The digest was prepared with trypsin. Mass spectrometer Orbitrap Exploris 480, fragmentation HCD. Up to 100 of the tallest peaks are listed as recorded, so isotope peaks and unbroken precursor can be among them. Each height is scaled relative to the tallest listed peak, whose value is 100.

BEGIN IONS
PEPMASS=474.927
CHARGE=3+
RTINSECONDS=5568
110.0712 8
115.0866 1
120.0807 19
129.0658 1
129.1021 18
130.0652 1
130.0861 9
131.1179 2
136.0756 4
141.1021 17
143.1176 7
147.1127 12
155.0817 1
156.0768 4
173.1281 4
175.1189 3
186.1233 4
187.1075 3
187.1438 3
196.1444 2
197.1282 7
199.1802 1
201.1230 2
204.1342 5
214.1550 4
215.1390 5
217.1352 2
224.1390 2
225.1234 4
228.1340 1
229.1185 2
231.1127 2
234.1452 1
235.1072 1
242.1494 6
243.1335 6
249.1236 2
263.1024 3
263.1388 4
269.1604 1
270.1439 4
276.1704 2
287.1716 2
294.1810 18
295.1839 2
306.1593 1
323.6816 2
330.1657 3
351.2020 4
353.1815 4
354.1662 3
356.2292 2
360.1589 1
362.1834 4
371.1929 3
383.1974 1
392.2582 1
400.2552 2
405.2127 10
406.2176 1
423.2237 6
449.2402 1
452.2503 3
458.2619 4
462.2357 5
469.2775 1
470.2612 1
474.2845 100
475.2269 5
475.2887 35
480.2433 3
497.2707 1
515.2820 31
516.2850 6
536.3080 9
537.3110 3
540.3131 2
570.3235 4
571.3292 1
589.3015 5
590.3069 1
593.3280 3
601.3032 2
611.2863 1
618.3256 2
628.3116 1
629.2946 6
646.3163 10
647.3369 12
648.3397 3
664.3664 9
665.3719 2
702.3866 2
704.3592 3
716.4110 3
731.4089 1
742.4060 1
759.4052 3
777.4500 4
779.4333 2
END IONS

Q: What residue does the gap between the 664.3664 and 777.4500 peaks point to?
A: Peak-to-peak difference 113.0836; matches leucine or isoleucine (L/I), residue mass 113.0841.

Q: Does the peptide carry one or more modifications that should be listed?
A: Affirmative: carbamidomethylation on the N-terminus.

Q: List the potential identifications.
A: (cam)-KTIDMLQIEFK [highly likely, 85%]; or something else [less likely, 15%]

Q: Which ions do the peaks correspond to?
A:
imm(F)	120.0807
y1-H2O	129.1021
y1-NH3	130.0861
y1	147.1127
b1	186.1233
TI-CO internal	187.1438
TI-H2O internal	197.1282
ID-CO internal	201.1230
LQ-CO internal	214.1550
TI internal	215.1390
IE-H2O internal	225.1234
ID internal	229.1185
LQ internal	242.1494
IE internal	243.1335
b2-H2O	269.1604
b2-NH3	270.1439
y2-H2O	276.1704
b2	287.1716
y2	294.1810
y2+i	295.1839
y5-H2O(2+)	323.6816
TID internal	330.1657
QIE-H2O internal	353.1815
IDM internal	360.1589
QIE internal	371.1929
b3	400.2552
y3-H2O	405.2127
y3-H2O+i	406.2176
y3	423.2237
b4-H2O	497.2707
b4	515.2820
b4+i	516.2850
y4	536.3080
y4+i	537.3110
a5	618.3256
b5-H2O	628.3116
b5-NH3	629.2946
b5	646.3163
y5-NH3	647.3369
y5-NH3+i	648.3397
y5	664.3664
y5+i	665.3719
a6	731.4089
b6	759.4052
y6	777.4500

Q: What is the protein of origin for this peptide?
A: Peripherin-2 (PRPH2, P17810), residues 154 to 164.

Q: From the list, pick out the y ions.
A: y1, y2, y3, y4, y5 and y6.

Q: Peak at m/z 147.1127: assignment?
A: It is y1 at m/z 147.1127: the last residue (K), charge 1+.